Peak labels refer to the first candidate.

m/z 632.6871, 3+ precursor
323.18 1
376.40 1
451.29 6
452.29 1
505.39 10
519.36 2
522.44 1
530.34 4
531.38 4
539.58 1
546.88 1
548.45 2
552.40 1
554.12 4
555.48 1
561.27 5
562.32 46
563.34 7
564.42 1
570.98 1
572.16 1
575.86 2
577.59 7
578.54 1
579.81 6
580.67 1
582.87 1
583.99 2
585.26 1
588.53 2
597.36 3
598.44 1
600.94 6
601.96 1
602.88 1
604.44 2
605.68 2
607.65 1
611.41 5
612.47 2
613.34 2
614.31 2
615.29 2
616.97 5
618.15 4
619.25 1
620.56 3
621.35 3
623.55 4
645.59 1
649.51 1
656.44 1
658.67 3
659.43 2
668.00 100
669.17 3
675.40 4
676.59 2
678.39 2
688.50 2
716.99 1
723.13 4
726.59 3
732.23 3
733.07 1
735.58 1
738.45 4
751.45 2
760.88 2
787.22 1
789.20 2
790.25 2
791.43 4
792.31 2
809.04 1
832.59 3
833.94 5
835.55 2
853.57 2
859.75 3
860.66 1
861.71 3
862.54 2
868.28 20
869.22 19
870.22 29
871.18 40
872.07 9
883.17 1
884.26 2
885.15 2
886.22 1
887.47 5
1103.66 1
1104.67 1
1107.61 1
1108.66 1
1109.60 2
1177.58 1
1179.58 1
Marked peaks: y1 +K[TMTpro] = 451.29, y3 +TW = 738.45, y5^2+ +RD = 505.39, y7^2+ +PD = 611.41, y8^2+ +L = 668.00, b3 +[TMTpro]-AAD = 562.32, b4 +L = 675.40, b6 +PD = 887.47, b8^2+ +RD = 579.81, y4-18 = 835.55, y1 M+1 = 452.29, b3 M+1 = 563.34, b4 M+1 = 676.59
Top hit: [TMTpro]-AADLPDRDTWK[TMTpro]
Chance of being right: 0.99
Mods: a TMTpro tag on the N-terminus and a TMTpro tag on K11
Formula: C72[13C]14H136N18[15N]4O25
Monoisotopic mass: 1895.0398 Da
Precursor error: -0.2 ppm
Explained intensity: 41%
Source protein: Sodium- and chloride-dependent GABA transporter 1 (SLC6A1, P30531)
Organism: Homo sapiens
Neutral mass: 1895.039 Da
Order not fixed by the main ion series: A1-D3, P5-D6, R7-D8, T9-W10

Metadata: The sample was prepared from Homo sapiens. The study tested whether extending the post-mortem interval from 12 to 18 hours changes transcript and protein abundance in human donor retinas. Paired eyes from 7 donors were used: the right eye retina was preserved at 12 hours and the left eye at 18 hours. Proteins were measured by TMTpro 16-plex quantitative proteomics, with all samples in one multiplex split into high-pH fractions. Digested with trypsin. Instrument: Orbitrap Eclipse; fragmentation: CID. The fragment scans are low resolution (about ±0.5 m/z).